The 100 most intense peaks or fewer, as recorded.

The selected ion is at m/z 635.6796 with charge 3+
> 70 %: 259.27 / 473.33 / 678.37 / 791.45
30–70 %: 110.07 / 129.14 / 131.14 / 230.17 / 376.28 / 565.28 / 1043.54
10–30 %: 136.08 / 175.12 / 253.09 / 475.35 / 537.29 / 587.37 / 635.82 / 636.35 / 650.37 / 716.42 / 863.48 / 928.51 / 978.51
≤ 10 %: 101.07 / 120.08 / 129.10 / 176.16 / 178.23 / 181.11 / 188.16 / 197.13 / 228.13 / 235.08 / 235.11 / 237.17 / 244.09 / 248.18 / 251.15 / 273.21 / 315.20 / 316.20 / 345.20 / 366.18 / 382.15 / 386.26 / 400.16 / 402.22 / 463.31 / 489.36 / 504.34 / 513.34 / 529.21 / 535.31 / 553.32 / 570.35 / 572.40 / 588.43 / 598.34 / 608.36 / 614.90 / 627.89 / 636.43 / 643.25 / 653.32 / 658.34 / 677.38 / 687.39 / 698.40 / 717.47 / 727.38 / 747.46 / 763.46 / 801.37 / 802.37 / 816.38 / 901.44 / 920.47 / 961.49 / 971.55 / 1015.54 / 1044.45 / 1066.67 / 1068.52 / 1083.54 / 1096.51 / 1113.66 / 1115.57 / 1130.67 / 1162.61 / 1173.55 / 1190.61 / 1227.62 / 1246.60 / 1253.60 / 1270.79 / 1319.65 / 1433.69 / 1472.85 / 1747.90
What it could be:
* [+229.1629]-NGYIIHDFENPK[+229.1629]	99%
Precursor error: -1.5 ppm
Protein: Spore coat protein SA (cotSA, P46915)
Matched peaks: 110.07 -> imm. H, 120.08 -> imm. F, 129.14 -> reporter, 131.14 -> reporter, 136.08 -> imm. Y, 230.17 -> cleaved tag, 237.17 -> y2(2+), 366.18 -> int IHD, 376.28 -> y1, 400.16 -> int HDF, 473.33 -> y2, 529.21 -> int HDFE, 570.35 -> y3-17, 587.37 -> y3, 677.38 -> b4, 698.40 -> y4-18, 716.42 -> y4, 863.48 -> y5, 961.49 -> y6-17, 978.51 -> y6, 1115.57 -> y7

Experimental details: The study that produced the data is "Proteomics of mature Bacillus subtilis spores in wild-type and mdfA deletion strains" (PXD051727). Sample organism: Bacillus subtilis PY79. Proteins were proteolysed with trypsin. Measured on Orbitrap Fusion.